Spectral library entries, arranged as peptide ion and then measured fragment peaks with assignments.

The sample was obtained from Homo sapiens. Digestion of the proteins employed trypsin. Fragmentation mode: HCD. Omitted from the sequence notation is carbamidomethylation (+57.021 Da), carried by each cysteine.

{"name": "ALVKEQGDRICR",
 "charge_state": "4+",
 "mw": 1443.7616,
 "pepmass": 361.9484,
 "mz_array": [120.08, 129.10, 136.08, 147.11, 157.13, 165.10, 175.12, 185.17, 191.12, 211.11, 217.10, 228.13, 280.11, 288.13, 291.08, 302.67, 308.11, 310.18, 326.18, 343.21, 382.19, 387.86, 388.70, 397.21, 414.25, 420.89, 444.21, 448.23, 452.72, 496.28, 508.24, 517.25, 572.78, 574.28, 581.29, 606.32, 607.31, 624.34, 630.83, 759.36],
 "intensity_array": [823, 438, 60, 134, 260, 406, 262, 106, 91, 49, 107, 87, 71, 44, 52, 95, 119, 96, 104, 434, 106, 99, 66, 145, 999, 48, 65, 49, 245, 279, 135, 739, 97, 625, 652, 48, 201, 167, 119, 58],
 "label": ["", "", "", "", "a2", "", "y1", "", "", "", "", "", "", "", "", "y4^2+", "", "", "", "", "", "y9^3+", "y6^2+", "", "", "y10^3+", "y7-17^2+", "y3", "y7^2+", "", "y8-18^2+", "y8^2+", "y9-17^2+", "", "y9^2+", "", "", "", "y10^2+", "y6-17"]}
Confidence: 99%